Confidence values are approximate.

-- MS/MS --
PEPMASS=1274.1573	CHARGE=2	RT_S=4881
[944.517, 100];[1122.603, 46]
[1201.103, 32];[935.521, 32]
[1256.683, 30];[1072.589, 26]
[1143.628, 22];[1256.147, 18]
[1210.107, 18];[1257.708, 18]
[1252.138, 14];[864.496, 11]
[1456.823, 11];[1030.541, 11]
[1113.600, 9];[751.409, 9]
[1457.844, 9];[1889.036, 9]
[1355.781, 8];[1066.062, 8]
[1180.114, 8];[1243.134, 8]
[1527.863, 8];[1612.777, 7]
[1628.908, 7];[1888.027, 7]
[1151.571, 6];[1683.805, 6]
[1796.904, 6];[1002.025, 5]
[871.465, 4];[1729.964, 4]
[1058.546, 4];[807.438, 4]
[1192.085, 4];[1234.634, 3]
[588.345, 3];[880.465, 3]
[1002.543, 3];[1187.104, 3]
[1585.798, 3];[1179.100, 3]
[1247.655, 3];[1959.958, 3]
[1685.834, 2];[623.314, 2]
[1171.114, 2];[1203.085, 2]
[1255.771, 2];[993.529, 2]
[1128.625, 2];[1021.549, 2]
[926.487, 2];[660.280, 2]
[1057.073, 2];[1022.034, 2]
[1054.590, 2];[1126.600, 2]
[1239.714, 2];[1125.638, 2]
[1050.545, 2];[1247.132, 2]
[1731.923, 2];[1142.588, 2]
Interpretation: TSDIAGDGTTTATVLAHAIYREGVK
P(correct): 99%
Precursor error: +0.9 ppm
Explained intensity: 71%
Bonds covered: 20 of 24
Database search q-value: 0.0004
Matched peaks: 588.345 y5, 660.280 b7, 751.409 y6, 864.496 y7, 935.521 y8, 944.517 y18++, 993.529 y19-NH3++, 1002.025 y19++, 1022.034 y20-NH3++, 1030.541 y20++, 1054.590 y9-H2O, 1058.546 b21++, 1066.062 y21++, 1072.589 y9, 1113.600 y22-H2O++, 1122.603 y22++, 1126.600 y10-NH3, 1143.628 y10, 1151.571 b23++, 1171.114 y23-H2O++, 1180.114 y23++, 1192.085 b24-H2O++, 1201.103 b24++, 1355.781 y12, 1456.823 y13, 1527.863 y14, 1612.777 b17, 1628.908 y15, 1683.805 b18, 1729.964 y16, 1796.904 b19, 1888.027 y18, 1889.036 y18 13C, 1959.958 b20

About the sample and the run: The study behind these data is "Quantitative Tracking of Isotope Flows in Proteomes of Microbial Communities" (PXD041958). Sample details: organism: acid mine drainage microbial community; material: biofilm; time: time point 0; setting: laboratory bioreactor, 40 °C, aerobic. The peptides come from proteins digested with trypsin. Note that the data were acquired on LTQ Orbitrap Velos with CID fragmentation.